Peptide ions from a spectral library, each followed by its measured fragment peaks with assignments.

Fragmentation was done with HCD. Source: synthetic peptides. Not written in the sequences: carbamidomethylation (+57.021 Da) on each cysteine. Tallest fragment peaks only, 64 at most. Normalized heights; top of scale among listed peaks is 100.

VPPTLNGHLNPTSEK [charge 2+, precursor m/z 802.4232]
147.112 3 y1
147.413 2
147.424 2
169.133 12 a2
171.063 2
178.218 2
185.092 2
197.128 14 b2
278.920 2
323.658 2
340.359 2
346.402 2
364.417 2
375.728 3
389.143 2
395.228 2 b4
407.282 2
435.230 2
452.765 2
478.063 2
490.301 2 b5-18
496.238 2
508.313 3 b5
537.568 2
561.286 8 y5
585.446 2
603.665 2
607.676 2
636.171 2
655.834 2 y12^2
675.331 3 y6
702.760 2
704.363 22 y13^2
709.336 2
714.213 2
720.361 2 b14-18^2
729.370 2 b14^2
743.882 3 y14-18^2
744.378 5 y14-17^2
750.449 4
752.890 100 y14^2
769.840 2
770.353 2
787.318 4
788.409 2 y7
793.417 12 p-18^2
793.827 2
824.375 2
904.527 2
929.522 2 b9
935.124 2
982.491 4 y9
1018.279 2
1043.559 3 b10
1096.535 6 y10
1120.991 2
1130.189 2
1137.738 2
1209.629 2 y11
1310.672 3 y12
1332.814 2
1407.518 2
1407.719 37 y13
1457.731 2 b14
Confidence: 99%

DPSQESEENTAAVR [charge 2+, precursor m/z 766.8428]
175.119 19 y1
185.092 22 a2
209.205 4
213.086 26 b2
216.097 8 int. SQ
274.186 9 y2
282.107 6 b3-18
300.118 20 b3
311.016 4
313.150 6 int. PSQ
317.144 7
345.223 22 y3
403.760 4
410.167 17 b4-18
411.151 4 b4-17
416.260 11 y4
428.177 31 b4
458.978 5
469.343 4
517.309 9 y5
540.193 6 b5-17
557.219 38 b5
573.246 5
588.782 5
596.013 5
608.282 10 y11-18^2
617.289 9 y11^2
631.349 18 y6
636.429 4
644.251 11 b6
651.798 13 y12-18^2
657.542 4
660.802 22 y12^2
700.327 5 y13-18^2
700.815 10 y13-17^2
709.329 20 y13^2
719.448 4
748.833 11
749.323 10
755.284 6 b7-18
757.838 47 p-18^2
758.330 56 p-17^2
760.393 34 y7
833.214 4
846.892 4
871.421 4 y8-18
889.434 23 y8
902.334 10 b8
976.466 100 y9
990.203 4
1016.370 5 b9
1087.498 11 y10-18
1105.507 68 y10
1181.345 4
1188.458 5 b11
1216.540 5 y11-17
1233.568 20 y11
1241.460 5
1259.490 5 b12
1320.597 24 y12
1358.564 6 b13
1359.570 7 b13 iso1
1387.575 6
1469.641 4
Confidence: 99%

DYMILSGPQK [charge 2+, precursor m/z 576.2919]
110.071 5
115.087 2
120.081 5
129.102 40 y1-18
130.087 4 y1-17
136.076 17 Imm-Y
147.113 7 y1
155.081 3 int. GP
175.119 5
185.164 3
191.082 4
199.180 13 int. IL-28
201.123 3 int. LS
205.065 4
206.082 3
217.137 12 int. MI-28
226.118 14 int. PQ
227.103 2
227.176 9 int. IL
233.092 4
233.165 3
234.146 3
240.134 2
245.132 5 int. MI
251.103 100 a2
258.144 5 y2-17
259.140 4
266.124 3
275.173 2 y2
275.208 2
276.101 2
276.169 2
279.097 55 b2
283.141 4 int. GPQ
337.187 5
338.129 3
338.183 4
348.188 2
354.215 3 y3-18
355.197 3 y3-17
356.141 4
365.117 3
370.172 4 int. SGPQ
372.224 22 y3
410.137 12 b3
429.245 27 y4
466.238 6
485.283 4
516.278 34 y5
549.281 3
579.327 3
600.311 4
611.351 3 y6-18
629.362 39 y6
664.305 3
684.404 12
694.342 3
742.447 22 y7
763.372 9
827.367 5
862.441 10
873.486 12 y8
911.439 2
926.445 2
Confidence: 99%